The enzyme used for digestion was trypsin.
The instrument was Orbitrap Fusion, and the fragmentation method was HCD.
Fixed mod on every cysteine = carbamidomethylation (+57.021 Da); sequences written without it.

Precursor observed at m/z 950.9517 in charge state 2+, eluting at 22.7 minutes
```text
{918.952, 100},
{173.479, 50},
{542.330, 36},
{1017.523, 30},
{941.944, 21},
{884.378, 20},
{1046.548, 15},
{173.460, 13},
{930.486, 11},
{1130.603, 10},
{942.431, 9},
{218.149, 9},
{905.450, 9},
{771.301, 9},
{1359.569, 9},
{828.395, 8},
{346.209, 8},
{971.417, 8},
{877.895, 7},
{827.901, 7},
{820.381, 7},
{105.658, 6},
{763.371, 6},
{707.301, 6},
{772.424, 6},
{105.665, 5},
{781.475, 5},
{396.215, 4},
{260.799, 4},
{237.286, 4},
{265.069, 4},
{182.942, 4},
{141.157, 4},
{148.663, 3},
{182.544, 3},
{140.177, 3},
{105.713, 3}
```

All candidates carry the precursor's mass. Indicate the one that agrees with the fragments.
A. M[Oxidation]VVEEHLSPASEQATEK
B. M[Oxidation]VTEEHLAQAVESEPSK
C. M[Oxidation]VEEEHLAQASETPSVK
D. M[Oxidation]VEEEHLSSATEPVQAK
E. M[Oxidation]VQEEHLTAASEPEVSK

The answer is D, M[Oxidation]VEEEHLSSATEPVQAK.

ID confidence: 0.99
Interpreted peaks:
* 218.149 = y2
* 346.209 = y3
* 542.330 = y5
* 707.301 = b6-CH4SO
* 763.371 = y14++
* 771.301 = b6
* 772.424 = y7
* 820.381 = b7-CH4SO
* 827.901 = y15++
* 877.895 = b16++
* 884.378 = b7
* 918.952 = precursor-CH4SO++
* 930.486 = y9
* 941.944 = precursor-H2O++
* 942.431 = precursor-NH3++
* 971.417 = b8
* 1017.523 = y10
* 1130.603 = y11
* 1359.569 = b12